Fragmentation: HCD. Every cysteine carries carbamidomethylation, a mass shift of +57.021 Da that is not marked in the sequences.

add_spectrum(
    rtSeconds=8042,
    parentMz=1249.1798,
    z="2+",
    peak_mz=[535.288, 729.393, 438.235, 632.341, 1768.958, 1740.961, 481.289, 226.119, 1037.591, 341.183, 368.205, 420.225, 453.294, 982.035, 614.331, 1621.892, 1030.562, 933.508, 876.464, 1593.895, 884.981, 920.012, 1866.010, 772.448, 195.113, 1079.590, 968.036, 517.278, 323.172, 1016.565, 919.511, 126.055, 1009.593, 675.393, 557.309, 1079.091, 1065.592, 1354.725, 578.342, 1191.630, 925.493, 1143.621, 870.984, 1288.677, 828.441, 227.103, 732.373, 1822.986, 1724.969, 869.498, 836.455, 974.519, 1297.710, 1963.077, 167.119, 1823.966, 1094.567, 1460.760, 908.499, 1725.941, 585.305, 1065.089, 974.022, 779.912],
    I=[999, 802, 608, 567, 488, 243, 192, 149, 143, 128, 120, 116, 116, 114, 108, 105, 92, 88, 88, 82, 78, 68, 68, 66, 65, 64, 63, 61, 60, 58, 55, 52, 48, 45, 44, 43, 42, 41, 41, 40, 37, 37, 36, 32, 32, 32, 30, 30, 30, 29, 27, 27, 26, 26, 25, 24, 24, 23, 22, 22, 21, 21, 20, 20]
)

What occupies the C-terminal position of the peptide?
Residue: proline (P).

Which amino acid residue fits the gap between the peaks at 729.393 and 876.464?
Gap of 147.071 observed, consistent with residue mass 147.068 for phenylalanine (F).

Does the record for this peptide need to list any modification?
Negative.

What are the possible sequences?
{"GPGRIPPPPPAPYGPGIFPPPPPQP": "high"}

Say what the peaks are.
167.119: internal PP-CO, 195.113: internal PP, 226.119: y2-H2O, 227.103: y2-NH3, 323.172: y3-H2O, 341.183: y3, 368.205: b4, 420.225: y4-H2O, 438.235: y4, 453.294: a5, 481.289: b5, 517.278: internal PPPPQ, 535.288: y5, 557.309: internal PPPPPA, 578.342: b6, 585.305: internal PYGPGI, 614.331: internal PPPPPQ, 632.341: y6, 675.393: b7, 729.393: y7, 772.448: b8, 869.498: b9, 876.464: y8, 884.981: b18^2, 933.508: b19^2, 982.035: b20^2, 1009.593: a11, 1030.562: b21^2, 1037.591: b11, 1079.091: b22^2, 1079.590: b22^2+i, 1143.621: y11, 1297.710: b13, 1354.725: b14, 1460.760: y14, 1593.895: a17, 1621.892: b17, 1740.961: a18, 1768.958: b18, 1866.010: b19, 1963.077: b20

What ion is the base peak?
Ion: y5. m/z: 535.288. Corresponds to the last 5 residues (PPPQP), charge 1+.

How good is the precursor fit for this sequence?
The calculated m/z is 1249.1732, so the error is +5.3 ppm.

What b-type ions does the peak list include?
b4, b5, b6, b7, b8, b9, b11, b13, b14, b17, b18, b19, b20, b21 and b22.